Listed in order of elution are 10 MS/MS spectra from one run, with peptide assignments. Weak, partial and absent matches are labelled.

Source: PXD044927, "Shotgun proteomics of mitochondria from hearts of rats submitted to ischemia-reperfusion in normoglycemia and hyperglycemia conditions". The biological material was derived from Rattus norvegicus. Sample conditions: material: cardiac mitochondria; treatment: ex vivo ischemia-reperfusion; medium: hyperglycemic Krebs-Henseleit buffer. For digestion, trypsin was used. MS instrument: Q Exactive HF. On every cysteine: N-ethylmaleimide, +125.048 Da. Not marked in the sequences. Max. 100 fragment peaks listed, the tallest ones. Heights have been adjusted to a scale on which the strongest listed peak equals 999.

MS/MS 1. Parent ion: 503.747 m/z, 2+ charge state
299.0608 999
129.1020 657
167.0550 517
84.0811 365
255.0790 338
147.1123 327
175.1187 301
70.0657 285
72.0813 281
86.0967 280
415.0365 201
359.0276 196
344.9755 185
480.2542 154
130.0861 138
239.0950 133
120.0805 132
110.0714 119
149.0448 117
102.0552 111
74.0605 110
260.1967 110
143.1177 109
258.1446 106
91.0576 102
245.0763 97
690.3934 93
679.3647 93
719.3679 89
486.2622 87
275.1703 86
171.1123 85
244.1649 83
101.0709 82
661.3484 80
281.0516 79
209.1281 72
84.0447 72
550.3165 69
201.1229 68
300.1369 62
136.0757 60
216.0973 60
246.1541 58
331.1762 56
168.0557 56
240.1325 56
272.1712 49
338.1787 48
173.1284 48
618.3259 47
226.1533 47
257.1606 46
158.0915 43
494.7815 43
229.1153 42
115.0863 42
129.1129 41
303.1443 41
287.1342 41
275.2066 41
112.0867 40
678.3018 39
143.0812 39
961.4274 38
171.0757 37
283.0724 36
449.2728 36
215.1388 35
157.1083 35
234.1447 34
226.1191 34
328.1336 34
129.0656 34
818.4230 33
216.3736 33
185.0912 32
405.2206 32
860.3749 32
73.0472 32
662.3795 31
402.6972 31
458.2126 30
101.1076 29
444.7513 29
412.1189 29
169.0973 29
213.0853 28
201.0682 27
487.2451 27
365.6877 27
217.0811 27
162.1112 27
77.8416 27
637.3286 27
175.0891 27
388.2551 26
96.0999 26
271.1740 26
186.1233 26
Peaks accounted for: 147.1123 y1 +K | 275.2066 y2 +K | 449.2728 y4 +SS | 550.3165 y5 +T | 679.3647 y6 +E | 328.1336 b2 +CV | 860.3749 b7 | 129.1020 y1-H2O | 130.0861 y1-NH3 | 661.3484 y6-H2O | 331.1762 y6-H2O(2+) | 201.0682 a1 | 300.1369 a2 | 72.0813 Imm-V | 74.0605 Imm-T | 84.0447 Imm-E-H2O | 84.0811 Imm-K-NH3 | 101.1076 Imm-K | 102.0552 Imm-E
Ranking: {"CVETSSKK": "70%"}

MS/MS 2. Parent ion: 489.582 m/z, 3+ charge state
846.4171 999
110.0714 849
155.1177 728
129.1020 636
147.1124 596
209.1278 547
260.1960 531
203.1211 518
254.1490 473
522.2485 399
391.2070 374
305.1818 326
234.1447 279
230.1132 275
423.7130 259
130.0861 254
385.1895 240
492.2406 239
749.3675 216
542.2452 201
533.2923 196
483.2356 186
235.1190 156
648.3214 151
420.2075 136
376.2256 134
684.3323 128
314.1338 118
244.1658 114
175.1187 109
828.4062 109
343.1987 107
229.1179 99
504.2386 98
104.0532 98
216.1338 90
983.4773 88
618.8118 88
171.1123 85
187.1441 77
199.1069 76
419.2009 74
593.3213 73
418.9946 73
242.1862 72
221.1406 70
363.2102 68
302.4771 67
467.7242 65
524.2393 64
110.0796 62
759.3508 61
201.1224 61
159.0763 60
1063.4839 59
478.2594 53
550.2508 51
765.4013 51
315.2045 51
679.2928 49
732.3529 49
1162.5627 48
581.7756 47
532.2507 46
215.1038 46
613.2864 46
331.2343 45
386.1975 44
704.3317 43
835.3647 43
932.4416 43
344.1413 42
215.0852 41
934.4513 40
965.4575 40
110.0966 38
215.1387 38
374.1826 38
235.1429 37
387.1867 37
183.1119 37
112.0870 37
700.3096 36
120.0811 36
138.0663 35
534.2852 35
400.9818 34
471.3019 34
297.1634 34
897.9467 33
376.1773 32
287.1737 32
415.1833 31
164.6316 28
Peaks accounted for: none
Ranking: none found

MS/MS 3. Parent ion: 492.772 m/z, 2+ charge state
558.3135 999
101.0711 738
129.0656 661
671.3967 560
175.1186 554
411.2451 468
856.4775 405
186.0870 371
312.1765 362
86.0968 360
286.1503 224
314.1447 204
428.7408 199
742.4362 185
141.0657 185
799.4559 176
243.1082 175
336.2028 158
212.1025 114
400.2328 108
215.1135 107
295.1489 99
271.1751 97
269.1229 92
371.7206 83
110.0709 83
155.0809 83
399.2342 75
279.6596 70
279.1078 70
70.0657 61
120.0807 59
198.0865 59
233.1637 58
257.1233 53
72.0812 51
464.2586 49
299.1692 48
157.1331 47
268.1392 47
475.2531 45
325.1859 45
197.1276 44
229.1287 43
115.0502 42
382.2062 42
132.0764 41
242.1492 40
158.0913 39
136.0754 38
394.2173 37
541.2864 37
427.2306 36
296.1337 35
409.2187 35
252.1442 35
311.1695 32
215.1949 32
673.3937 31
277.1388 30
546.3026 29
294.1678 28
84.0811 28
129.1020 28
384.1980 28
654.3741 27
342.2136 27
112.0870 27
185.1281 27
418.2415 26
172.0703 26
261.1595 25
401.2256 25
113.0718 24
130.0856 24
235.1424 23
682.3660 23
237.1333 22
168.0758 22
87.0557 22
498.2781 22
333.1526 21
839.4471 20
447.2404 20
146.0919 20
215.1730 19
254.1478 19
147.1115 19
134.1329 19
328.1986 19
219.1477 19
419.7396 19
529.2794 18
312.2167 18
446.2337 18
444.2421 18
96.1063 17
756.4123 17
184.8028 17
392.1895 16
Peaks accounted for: none
Ranking: unassigned

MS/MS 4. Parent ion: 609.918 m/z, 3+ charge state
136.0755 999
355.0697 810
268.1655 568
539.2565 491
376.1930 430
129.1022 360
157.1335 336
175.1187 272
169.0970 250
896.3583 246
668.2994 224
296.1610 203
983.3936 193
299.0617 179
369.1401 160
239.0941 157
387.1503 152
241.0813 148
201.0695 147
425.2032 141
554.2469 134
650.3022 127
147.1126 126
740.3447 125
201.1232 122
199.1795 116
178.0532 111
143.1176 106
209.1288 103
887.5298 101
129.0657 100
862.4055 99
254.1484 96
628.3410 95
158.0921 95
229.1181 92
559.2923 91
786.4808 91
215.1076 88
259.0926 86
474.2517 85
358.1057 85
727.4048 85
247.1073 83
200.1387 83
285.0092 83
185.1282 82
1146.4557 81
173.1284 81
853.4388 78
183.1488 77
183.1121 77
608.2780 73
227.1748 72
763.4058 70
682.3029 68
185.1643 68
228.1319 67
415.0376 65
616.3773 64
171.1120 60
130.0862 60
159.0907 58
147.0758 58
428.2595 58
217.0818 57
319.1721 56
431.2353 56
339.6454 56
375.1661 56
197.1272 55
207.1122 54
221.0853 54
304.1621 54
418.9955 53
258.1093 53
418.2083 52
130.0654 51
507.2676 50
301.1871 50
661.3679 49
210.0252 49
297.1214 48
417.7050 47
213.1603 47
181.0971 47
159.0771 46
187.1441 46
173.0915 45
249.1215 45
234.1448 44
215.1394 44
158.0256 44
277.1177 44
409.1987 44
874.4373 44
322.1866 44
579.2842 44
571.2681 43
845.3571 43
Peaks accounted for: none
Ranking: no peptide assigned

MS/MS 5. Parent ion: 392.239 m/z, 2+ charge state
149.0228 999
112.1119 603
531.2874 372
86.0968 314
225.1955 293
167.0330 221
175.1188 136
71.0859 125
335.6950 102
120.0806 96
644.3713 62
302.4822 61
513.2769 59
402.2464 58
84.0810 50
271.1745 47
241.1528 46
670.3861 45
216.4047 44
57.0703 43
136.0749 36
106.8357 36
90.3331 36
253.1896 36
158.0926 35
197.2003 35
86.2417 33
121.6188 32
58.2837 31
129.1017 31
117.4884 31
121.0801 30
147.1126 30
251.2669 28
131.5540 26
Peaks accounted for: none
Ranking: unknown

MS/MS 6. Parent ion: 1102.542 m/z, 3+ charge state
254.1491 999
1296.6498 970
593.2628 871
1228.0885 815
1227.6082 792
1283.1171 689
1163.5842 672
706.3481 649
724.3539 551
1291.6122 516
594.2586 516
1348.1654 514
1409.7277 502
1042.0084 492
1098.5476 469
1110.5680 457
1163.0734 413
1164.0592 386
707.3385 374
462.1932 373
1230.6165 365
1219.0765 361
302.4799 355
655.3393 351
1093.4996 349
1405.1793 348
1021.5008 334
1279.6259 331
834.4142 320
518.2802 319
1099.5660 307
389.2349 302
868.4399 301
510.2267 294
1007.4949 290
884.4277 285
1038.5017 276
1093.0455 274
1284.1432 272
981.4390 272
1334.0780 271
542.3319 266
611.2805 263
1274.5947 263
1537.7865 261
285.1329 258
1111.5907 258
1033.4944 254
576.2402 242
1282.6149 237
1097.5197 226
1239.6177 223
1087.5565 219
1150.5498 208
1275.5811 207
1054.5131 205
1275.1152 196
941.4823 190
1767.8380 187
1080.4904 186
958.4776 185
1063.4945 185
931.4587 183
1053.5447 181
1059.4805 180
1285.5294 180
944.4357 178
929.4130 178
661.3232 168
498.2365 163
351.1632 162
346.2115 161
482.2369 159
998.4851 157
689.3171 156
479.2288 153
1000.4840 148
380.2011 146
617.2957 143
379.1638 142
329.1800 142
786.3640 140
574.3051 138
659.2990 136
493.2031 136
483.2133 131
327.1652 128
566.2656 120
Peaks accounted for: none
Ranking: no reliable match

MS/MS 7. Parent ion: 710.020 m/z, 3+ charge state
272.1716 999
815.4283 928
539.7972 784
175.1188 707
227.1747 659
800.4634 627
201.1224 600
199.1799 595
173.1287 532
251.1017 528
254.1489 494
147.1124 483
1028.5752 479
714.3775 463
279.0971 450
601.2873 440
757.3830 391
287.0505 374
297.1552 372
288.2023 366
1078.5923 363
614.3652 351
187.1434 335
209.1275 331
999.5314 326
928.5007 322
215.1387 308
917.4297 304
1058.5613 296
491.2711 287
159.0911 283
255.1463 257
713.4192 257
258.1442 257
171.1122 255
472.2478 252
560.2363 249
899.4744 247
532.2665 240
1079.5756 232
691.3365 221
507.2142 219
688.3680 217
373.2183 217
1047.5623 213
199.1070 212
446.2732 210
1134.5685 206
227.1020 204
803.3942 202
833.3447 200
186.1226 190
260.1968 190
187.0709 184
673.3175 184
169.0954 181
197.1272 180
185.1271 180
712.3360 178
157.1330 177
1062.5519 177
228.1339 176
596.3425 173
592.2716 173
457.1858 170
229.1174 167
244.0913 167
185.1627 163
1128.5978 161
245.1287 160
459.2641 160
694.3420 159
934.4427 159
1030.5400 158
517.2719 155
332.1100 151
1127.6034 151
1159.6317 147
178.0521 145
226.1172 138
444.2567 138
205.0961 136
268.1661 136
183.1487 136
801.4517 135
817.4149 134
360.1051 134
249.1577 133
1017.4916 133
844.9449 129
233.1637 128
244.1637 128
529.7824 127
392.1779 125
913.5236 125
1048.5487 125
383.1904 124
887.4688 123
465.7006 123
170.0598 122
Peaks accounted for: none
Ranking: unassigned

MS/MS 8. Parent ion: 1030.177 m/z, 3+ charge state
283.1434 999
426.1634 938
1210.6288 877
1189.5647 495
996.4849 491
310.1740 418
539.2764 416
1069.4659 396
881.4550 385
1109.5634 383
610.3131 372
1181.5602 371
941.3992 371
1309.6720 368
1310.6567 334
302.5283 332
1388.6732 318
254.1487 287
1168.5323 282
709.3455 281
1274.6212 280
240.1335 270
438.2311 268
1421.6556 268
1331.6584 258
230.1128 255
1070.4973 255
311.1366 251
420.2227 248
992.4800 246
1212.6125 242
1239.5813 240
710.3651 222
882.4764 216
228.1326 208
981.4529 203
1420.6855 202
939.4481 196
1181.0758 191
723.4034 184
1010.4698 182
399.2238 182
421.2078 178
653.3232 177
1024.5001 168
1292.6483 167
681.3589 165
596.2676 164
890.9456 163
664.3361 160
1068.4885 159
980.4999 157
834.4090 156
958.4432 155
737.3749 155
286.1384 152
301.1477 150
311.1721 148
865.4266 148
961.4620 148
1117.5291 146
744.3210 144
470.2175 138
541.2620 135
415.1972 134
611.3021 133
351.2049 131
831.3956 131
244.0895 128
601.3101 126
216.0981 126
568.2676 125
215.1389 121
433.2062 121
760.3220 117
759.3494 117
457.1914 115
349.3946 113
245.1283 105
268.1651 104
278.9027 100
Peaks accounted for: none
Ranking: unidentified

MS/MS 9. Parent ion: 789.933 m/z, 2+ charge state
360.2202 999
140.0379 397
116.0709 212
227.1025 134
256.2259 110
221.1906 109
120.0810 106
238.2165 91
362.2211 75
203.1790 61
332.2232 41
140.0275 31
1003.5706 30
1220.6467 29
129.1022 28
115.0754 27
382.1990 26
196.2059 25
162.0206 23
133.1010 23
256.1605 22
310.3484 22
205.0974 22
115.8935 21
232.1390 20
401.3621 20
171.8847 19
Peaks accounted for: none
Ranking: unidentified

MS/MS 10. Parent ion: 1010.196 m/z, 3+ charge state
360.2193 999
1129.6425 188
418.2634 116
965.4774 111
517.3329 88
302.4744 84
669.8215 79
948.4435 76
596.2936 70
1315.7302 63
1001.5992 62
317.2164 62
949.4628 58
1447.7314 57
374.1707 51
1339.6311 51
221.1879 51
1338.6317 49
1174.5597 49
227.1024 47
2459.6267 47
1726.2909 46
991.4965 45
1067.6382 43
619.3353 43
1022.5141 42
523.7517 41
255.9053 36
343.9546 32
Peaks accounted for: none
Ranking: no peptide assigned